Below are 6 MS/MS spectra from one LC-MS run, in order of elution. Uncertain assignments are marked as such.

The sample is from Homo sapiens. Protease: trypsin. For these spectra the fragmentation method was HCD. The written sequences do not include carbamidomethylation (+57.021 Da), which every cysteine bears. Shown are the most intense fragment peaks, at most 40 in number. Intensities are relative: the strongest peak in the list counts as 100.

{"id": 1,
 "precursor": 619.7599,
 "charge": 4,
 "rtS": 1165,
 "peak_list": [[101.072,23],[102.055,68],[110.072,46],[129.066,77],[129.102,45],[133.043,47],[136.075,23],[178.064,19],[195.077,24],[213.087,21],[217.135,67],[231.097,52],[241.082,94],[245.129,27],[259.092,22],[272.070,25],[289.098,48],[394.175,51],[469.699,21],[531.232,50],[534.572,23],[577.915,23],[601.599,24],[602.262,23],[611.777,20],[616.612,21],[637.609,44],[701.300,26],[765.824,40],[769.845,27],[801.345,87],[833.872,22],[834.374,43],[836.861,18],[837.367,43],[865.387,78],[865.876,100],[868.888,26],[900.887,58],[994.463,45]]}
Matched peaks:
394.175 y3 +SCK
531.232 y4 +H
701.300 y10^2
765.824 y11^2 +E
801.345 y12^2 +A
534.572 y12^3
836.861 y13^2 +A
865.387 y14^2 +G
900.887 y15^2 +A
259.092 b2 +EE
129.102 y1-H2O
868.888 y15-CH4SO^2
241.082 b2-H2O
102.055 a1
231.097 a2
129.066 AG internal
289.098 CQ internal
101.072 imm. Q
110.072 imm. H
133.043 imm. C(cam)
136.075 imm. Y
Leading candidate: EEECQAGAAEM(ox)REQFYHSCK (probable, 90%)
Error: +8.7 ppm
Species: Homo sapiens

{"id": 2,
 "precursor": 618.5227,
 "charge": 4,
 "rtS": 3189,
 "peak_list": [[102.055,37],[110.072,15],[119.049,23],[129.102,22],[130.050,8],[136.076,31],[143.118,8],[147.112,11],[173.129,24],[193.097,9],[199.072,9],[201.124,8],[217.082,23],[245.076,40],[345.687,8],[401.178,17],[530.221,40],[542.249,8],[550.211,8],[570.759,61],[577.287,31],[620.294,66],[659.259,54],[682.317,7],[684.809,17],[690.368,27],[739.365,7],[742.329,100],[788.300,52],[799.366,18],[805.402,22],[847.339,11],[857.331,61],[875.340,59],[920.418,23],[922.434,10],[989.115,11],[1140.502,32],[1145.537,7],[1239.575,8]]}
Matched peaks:
147.112 y1 +K
577.287 y5
690.368 y6 +I
345.687 y6^2
805.402 y7 +D
920.418 y8 +D
542.249 y9^2 +Y
1140.502 y10 +G
570.759 y10^2
1239.575 y11 +V
620.294 y11^2
684.809 y12^2 +E
742.329 y13^2 +N(deam)
401.178 b3 +RED
530.221 b4 +E
659.259 b5 +E
788.300 b6 +E
875.340 b7 +S
129.102 y1-H2O
857.331 b7-H2O
847.339 a7
173.129 SL-CO internal
199.072 ES-H2O internal
201.124 SL internal
217.082 ES internal
245.076 ED internal
102.055 imm. E
136.076 imm. Y
Leading candidate: REDEEESLN(deam)EVGYDDIGGCRK (confident, 99%)
Error: +2.5 ppm
Species: Homo sapiens

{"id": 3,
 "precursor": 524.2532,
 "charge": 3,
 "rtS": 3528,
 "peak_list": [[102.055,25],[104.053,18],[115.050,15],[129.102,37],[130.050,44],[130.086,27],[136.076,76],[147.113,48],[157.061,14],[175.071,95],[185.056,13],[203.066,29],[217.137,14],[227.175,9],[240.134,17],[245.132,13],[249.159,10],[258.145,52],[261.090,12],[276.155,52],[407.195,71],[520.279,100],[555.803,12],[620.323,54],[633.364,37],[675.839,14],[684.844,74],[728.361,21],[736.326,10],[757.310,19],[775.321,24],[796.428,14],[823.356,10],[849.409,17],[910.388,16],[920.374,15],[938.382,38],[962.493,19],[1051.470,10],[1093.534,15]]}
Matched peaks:
147.113 y1 +K
276.155 y2 +E
407.195 y3 +M
520.279 y4 +L
633.364 y5 +I
796.428 y6 +Y
555.803 y9^2 +RAS
620.323 y10^2 +E
684.844 y11^2 +E
728.361 y12^2 +S
203.066 b2 +DS
775.321 b7
938.382 b8 +Y
1051.470 b9 +I
129.102 y1-H2O
130.086 y1-NH3
258.145 y2-H2O
675.839 y11-H2O^2
185.056 b2-H2O
757.310 b7-H2O
920.374 b8-H2O
175.071 a2
910.388 a8
217.137 LM-CO internal
227.175 IL internal
245.132 LM internal
261.090 ME internal
102.055 imm. E
104.053 imm. M
136.076 imm. Y
Leading candidate: DSEERASYILMEK (confident, 99%)
Error: +2.1 ppm
Species: Homo sapiens

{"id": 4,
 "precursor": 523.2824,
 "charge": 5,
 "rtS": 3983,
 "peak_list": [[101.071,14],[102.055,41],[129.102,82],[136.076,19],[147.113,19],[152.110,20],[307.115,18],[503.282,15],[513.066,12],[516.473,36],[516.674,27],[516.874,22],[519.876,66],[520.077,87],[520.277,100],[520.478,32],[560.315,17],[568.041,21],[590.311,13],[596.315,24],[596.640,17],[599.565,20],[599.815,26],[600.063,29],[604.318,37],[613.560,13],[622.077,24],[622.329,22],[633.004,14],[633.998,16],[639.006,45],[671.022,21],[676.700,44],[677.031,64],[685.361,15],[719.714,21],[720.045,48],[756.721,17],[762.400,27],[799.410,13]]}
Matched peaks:
147.113 y1 +K
152.110 y2^2 +R
560.315 y4 +QE
639.006 y15^3
676.700 y16^3 +L
719.714 y17^3 +E
762.400 y18^3 +Q
604.318 b15^3
129.102 y1-H2O
519.876 precursor-NH3^5
101.071 imm. Q
102.055 imm. E
520.077 precursor-NH3^5 isotope
520.277 precursor-NH3^5 2nd isotope
520.478 precursor-NH3^5 3rd isotope
677.031 y16^3 isotope
720.045 y17^3 isotope
Leading candidate: KAQQELEEQTRRALELEQERK (probable, 90%)
Error: +3.0 ppm
Species: Homo sapiens

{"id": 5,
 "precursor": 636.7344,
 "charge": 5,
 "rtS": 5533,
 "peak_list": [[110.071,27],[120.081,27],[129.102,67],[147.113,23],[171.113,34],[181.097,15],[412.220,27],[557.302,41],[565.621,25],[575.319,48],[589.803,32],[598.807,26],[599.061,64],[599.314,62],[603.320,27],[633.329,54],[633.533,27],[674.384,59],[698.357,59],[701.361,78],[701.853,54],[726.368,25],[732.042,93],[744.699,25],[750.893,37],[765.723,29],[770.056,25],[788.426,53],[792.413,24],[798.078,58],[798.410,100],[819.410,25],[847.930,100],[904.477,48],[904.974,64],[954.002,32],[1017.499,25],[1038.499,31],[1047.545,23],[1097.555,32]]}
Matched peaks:
147.113 y1 +K
701.361 y13^2
750.893 y14^2 +V
819.410 y15^2 +H
847.930 y16^2 +G
565.621 y16^3
904.477 y17^2 +I
603.320 y17^3
954.002 y18^2 +V
698.357 y20^3 +GE
1097.555 y21^2 +T
732.042 y21^3
765.723 y22^3 +T
798.078 y23^3 +P
575.319 b5
674.384 b6 +V
788.426 b7 +N
129.102 y1-H2O
557.302 b5-H2O
633.329 precursor-NH3^5
171.113 IG internal
412.220 PTVN internal
110.071 imm. H
120.081 imm. F
633.533 precursor-NH3^5 isotope
798.410 y23^3 isotope
904.974 y17^2 isotope
Leading candidate: KTFPTVNPTTGEVIGHVAEGDRADVDRAVK (probable, 90%)
Error: -0.5 ppm
Species: Homo sapiens

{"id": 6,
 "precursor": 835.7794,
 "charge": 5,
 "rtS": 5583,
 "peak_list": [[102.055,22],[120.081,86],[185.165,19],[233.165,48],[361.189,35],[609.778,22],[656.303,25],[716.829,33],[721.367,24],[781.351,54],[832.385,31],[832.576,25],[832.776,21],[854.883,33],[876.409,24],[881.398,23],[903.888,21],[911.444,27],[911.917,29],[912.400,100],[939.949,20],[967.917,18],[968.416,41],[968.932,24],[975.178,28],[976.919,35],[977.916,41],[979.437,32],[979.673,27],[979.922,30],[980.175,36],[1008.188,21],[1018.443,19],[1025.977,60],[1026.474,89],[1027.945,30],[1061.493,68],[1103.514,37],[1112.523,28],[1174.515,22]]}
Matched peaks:
721.367 y6
361.189 y6^2
609.778 y11^2
716.829 y13^2 +DV
781.351 y14^2 +E
854.883 y15^2 +F
912.400 y16^2 +N(deam)
976.919 y17^2 +E
656.303 b5
911.444 b16^2
939.949 b17^2 +G
1025.977 b19^2 +GD
1061.493 b20^2 +A
903.888 y16-NH3^2
967.917 y17-H2O^2
968.416 y17-NH3^2
1018.443 y18-H2O^2
1103.514 b21-NH3^2
233.165 a2
102.055 imm. E
120.081 imm. F
1026.474 b19^2 isotope
Leading candidate: FLEEHPGGEEVLREQAGGDATEN(deam)FEDVGHSTDAREMSK (possible, 50%); FLEEHPGGEEVLREQAGGDATENFEDVGHSTDAREMSK via the M+1 peak (possible, 40%)
Species: Homo sapiens